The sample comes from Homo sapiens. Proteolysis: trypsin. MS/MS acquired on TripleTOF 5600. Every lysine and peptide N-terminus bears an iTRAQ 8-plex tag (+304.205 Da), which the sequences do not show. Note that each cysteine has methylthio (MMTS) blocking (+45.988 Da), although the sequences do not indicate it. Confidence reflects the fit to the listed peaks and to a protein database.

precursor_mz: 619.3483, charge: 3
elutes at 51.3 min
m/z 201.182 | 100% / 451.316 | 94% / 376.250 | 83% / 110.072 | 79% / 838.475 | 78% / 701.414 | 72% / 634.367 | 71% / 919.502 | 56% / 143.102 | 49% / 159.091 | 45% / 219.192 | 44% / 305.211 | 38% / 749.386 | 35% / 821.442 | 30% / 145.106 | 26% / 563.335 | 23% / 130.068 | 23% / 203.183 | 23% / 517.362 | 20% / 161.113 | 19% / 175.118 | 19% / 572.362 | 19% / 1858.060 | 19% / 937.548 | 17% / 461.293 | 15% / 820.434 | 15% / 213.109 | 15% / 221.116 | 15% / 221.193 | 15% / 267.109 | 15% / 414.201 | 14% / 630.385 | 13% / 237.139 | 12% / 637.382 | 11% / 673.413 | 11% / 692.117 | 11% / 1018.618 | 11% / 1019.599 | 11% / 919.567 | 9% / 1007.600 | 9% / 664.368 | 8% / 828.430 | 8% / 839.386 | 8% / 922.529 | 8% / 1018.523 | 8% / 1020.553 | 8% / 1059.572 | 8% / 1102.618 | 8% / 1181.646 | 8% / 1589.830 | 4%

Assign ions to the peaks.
[(110.072, "Imm-H"), (175.118, "y1"), (267.109, "int EH"), (305.211, "tag ion"), (376.250, "b1"), (563.335, "y5"), (572.362, "b3"), (634.367, "y6"), (701.414, "b4"), (749.386, "y7"), (820.434, "y8"), (838.475, "b5"), (919.502, "y9"), (937.548, "b6")]

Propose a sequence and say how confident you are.
APVEHVVADAGAFLR, probability 99%